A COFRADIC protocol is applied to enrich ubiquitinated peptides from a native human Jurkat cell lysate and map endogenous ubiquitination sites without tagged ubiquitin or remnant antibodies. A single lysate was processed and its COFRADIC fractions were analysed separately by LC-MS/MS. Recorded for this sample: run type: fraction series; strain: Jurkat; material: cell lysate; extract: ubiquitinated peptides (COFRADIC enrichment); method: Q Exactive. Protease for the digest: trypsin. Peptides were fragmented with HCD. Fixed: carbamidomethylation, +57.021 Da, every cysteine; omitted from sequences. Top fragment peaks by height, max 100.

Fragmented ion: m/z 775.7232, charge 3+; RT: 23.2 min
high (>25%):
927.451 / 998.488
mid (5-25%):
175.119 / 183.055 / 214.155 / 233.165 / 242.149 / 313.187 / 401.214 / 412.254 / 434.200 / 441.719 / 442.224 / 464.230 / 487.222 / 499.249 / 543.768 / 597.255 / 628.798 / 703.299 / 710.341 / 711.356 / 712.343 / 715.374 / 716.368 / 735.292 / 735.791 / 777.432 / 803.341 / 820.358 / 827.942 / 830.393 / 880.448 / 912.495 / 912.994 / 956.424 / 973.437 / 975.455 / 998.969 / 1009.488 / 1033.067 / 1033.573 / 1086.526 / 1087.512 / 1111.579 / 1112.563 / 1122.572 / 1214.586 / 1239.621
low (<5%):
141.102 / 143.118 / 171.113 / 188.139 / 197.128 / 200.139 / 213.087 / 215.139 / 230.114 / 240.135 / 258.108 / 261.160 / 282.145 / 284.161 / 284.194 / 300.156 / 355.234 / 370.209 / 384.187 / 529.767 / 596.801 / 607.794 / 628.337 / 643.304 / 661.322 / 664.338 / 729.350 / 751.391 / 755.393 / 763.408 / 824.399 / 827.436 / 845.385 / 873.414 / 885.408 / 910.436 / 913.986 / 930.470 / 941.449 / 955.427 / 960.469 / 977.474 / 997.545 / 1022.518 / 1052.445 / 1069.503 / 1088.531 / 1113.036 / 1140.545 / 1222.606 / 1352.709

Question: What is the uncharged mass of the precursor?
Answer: 2324.148 Da, where the mass equals 3 times (m/z − 1.00728).

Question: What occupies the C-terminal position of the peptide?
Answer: That is arginine (R).

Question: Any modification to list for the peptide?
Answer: Yes, report acetylation on K8.

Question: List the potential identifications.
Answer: IQQESGCK(ac)IQIAPDSGGLPER - 99%

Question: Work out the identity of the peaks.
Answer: immonium K(ac) = 143.118, internal GL = 171.113, y1 = 175.119, internal PD = 213.087, a2 = 214.155, internal QE-CO = 230.114, b2 = 242.149, internal QE = 258.108, internal K(ac)I = 284.194, internal QIA = 313.187, internal IQI = 355.234, b3 = 370.209, y3-NH3 = 384.187, y3 = 401.214, internal K(ac)IQ = 412.254, y9++ = 464.230, b8++ = 487.222, b4 = 499.249, b9++ = 543.768, b10++ = 607.794, y6 = 628.337, b6 = 643.304, b11++ = 664.338, y7 = 715.374, b7 = 803.341, y8 = 830.393, y9-NH3 = 910.436, y9 = 927.451, b8-H2O = 955.427, b8-NH3 = 956.424, b8 = 973.437, y10 = 998.488, b9-NH3 = 1069.503, b9 = 1086.526, y11 = 1111.579, b10 = 1214.586, y12-NH3 = 1222.606, y12 = 1239.621, y13 = 1352.709

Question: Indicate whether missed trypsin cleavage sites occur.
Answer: Count: 0.

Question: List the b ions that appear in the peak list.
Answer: b2, b3, b4, b6, b7, b8, b9, b10 and b11.